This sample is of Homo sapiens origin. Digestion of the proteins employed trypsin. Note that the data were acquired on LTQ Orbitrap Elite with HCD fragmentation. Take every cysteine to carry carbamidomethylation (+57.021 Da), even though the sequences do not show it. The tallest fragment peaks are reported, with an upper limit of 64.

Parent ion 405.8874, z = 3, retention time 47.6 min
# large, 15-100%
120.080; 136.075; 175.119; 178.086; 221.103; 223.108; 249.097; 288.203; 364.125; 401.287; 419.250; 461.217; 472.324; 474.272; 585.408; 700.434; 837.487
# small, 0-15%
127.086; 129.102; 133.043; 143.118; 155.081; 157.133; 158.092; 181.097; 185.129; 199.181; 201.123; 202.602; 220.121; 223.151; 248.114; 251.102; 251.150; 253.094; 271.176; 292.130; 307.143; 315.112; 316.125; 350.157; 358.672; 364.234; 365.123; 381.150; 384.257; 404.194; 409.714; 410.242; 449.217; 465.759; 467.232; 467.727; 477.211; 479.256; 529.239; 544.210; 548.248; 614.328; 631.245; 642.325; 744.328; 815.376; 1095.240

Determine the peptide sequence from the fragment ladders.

The precursor sits at m/z 405.8874 with charge 3+, so the neutral mass is 1214.640 Da.

y ions in order from the C-terminus, measured from water plus a proton (19.018):
y1 175.119: +156.101 = R
y2 288.203: +113.084 = L/I
y3 401.287: +113.084 = L/I
y4 472.324: +71.037 = A
y5 585.408: +113.084 = L/I
y6 700.434: +115.026 = D
y7 837.487: +137.053 = H
Delta (MH+ - last y): 378.16 = unidentified residues

From a start of one proton (1.007), the b ions read from the N-terminal end:
b2 251.102: +250.095 = possibly S + Y
b ion 631.245: +380.143 = unidentified residues
b ion 744.328: +113.083 = L/I

From b 251.102, y 837.487 and the neutral mass: 128.07 = Q

Sequence with mass gaps: <gap 250.095>QHDLALLR. I and L are not distinguished.

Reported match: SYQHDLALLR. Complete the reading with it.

- SY: calculated 250.095, observed 250.095
The peptide's calculated mass is 1214.641 Da.

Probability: 0.99
Interpreted peaks: y1 (175.119), y2 (288.203), y3 (401.287), y4 (472.324), y5 (585.408), y6 (700.434), y7 (837.487), y7++ (419.250), b2 (251.102), b5 (631.245), b5++ (316.125), b6 (744.328), y1-NH3 (158.092), y2-NH3 (271.176), y3-NH3 (384.257), y7-H2O++ (410.242), y8-H2O++ (474.272), a2 (223.108), internal LA-CO (157.133), internal LA (185.129), internal HD (253.094), internal YQ (292.130), internal QHD (381.150), immonium Y (136.075)